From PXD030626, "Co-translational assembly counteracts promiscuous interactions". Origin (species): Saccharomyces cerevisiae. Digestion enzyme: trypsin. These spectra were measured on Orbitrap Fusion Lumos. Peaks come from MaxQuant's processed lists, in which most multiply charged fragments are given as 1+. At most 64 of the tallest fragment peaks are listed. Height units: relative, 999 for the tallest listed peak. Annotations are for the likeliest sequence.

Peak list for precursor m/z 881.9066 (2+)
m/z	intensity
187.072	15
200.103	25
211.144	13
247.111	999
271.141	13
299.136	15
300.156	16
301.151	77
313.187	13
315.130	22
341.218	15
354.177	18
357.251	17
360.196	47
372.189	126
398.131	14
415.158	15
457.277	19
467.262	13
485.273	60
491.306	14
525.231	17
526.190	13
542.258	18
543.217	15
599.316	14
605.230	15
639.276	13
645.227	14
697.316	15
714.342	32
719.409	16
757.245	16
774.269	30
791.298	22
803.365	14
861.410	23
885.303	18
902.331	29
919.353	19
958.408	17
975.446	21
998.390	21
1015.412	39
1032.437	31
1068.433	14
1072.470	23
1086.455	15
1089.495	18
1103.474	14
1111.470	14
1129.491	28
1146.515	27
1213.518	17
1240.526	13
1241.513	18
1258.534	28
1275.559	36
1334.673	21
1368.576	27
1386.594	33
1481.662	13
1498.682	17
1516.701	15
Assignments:
247.111: y2+
360.196: y3+
301.151: b3+
372.189: b4+
485.273: b5+
599.316: b6+
714.342: b7+
861.410: b8+
975.446: b9+
1089.495: b10+
1146.515: b11+
1275.559: b12+
1516.701: b14+
1032.437: y9-NH3+
354.177: b4-H2O+
467.262: b5-H2O+
697.316: b7-NH3+
1072.470: b10-NH3+
1129.491: b11-NH3+
1258.534: b12-NH3+
1386.594: b13-NH3+
1498.682: b14-H2O+
457.277: a5+
187.072: int(GE)
200.103: int(AQ)
211.144: int(LP)
271.141: int(AQA)
313.187: int(QAI)
315.130: int(GEQ)
415.158: int(NNGE)
Peptide: TAQAINDFNNGEQLPM
How sure: 99%
PTMs: none
Share of listed intensity explained: 75%
Bonds covered: 12 of 15
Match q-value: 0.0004
Species: Saccharomyces cerevisiae
Neutral mass: 1761.799 Da
Cleavage: one end was not made by the enzyme